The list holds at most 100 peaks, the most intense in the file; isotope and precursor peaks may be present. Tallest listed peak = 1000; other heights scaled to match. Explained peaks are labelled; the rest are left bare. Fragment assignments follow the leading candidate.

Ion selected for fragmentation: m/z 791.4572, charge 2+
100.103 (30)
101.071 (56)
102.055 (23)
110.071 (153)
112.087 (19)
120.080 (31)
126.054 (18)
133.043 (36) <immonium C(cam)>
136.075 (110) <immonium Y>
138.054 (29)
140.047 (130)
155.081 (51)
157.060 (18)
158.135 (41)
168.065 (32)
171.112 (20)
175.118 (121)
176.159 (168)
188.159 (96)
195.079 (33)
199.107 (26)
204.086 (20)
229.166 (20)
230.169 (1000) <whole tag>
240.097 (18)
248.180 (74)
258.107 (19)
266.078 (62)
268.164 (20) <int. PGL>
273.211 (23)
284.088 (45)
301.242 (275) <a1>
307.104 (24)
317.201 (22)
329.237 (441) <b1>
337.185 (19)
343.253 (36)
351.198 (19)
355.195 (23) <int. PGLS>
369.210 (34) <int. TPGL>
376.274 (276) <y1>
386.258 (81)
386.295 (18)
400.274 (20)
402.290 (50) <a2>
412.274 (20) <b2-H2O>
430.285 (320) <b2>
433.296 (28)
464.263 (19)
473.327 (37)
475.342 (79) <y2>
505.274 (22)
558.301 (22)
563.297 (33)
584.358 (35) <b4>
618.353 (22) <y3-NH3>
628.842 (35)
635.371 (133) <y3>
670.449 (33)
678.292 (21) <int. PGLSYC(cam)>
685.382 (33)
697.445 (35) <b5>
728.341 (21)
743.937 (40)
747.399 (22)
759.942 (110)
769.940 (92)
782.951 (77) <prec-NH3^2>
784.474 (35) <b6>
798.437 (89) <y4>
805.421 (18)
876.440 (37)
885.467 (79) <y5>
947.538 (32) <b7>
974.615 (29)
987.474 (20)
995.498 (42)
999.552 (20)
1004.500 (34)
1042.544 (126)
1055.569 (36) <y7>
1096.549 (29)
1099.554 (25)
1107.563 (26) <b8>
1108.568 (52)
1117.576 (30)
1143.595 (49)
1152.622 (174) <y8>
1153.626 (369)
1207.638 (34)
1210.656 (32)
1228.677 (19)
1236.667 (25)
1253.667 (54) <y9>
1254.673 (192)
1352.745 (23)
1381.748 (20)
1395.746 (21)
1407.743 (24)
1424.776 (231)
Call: (tmt)-VTPGLSYC(cam)VK(tmt)
Certainty: firm
Mods: a TMT 6/10/11-plex tag on the N-terminus, carbamidomethylation on C8 and a TMT 6/10/11-plex tag on K10 | Molecular formula: C66[13C]8H122N14[15N]2O19S | Precursor mass error: -0.2 ppm | Share of listed intensity explained: 49% | Bond coverage: 9 of 9 | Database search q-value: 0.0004 | Protein match: BTB domain-containing protein (NEMVEDRAFT_v1g110745, A7SAC2) | Organism: Nematostella vectensis | Order taken from the database: none

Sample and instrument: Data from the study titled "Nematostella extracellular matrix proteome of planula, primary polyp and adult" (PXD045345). Sample organism: Nematostella vectensis. Conditions of this sample: material: decellularized mesoglea (extracellular matrix). Digestion protease: trypsin. Instrument used: Q Exactive.